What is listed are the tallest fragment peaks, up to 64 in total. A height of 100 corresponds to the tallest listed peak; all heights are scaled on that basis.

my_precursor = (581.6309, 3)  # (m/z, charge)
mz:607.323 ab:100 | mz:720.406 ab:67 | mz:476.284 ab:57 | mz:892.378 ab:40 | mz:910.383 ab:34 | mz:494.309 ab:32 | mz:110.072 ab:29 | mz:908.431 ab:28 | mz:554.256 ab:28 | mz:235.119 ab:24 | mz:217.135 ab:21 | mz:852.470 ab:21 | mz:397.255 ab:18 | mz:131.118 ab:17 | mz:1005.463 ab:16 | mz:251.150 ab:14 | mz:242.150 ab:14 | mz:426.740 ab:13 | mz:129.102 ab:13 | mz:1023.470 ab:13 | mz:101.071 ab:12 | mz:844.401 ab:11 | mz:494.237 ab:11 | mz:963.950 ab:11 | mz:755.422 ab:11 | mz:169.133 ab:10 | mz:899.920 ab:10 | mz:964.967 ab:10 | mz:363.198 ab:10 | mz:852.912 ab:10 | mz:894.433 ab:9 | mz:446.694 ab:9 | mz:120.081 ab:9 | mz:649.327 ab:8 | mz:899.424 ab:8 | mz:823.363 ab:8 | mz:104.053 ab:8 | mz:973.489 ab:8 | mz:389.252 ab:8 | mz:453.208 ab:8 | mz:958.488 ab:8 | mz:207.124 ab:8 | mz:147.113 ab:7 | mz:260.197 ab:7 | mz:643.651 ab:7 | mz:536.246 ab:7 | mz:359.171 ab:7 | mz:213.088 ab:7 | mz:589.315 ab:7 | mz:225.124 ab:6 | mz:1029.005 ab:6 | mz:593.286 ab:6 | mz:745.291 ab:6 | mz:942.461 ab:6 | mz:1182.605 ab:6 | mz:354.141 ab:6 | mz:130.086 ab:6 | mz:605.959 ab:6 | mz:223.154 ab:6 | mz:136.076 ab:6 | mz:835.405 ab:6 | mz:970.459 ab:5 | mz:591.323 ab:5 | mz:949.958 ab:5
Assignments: 389.25 [y3+ +TRL], 476.28 [y4+ +S], 607.32 [y5+ +M], 720.41 [y6+ +L], 453.21 [b4+], 554.26 [b5+ +T], 823.36 [b8+ +PDG], 910.38 [b9+ +S], 1023.47 [b10+ +I], 589.32 [y5-H2O+], 536.25 [b5-H2O+], 892.38 [b9-H2O+], 446.69 [b9-H2O++], 1005.46 [b10-H2O+], 213.09 [internal-PD], 354.14 [internal-THD], 104.05 [imm(M)], 110.07 [imm(H)]
Peptide: VTHDTPDGSILMSTRL
Confidence in the match: 0.99
Modified residues: none
Precursor error: +2.3 ppm
Intensity explained: 48%
Protein: Solute carrier family 22 member 12 (Slc22a12, Q8CFZ5)
Protein positions: 538-553
Taxon: Mus musculus
Looks chimeric with: IQEETHHLVEAIREEGGQPFNPHLK, charge 5, m/z 582.50; its peaks: 147.11 [y1+], 242.15 [b2+], 260.20 [y2+], 397.26 [y3+], 494.31 [y4+], 755.42 [y6+], 852.47 [y7+]

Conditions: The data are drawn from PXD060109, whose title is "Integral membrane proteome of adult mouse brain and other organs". Sample organism: Mus musculus. Sample conditions: genotype: wild type; material: kidney; extract: integral membrane fraction (carbonate-extracted); time: adult. The peptides come from proteins digested with trypsin.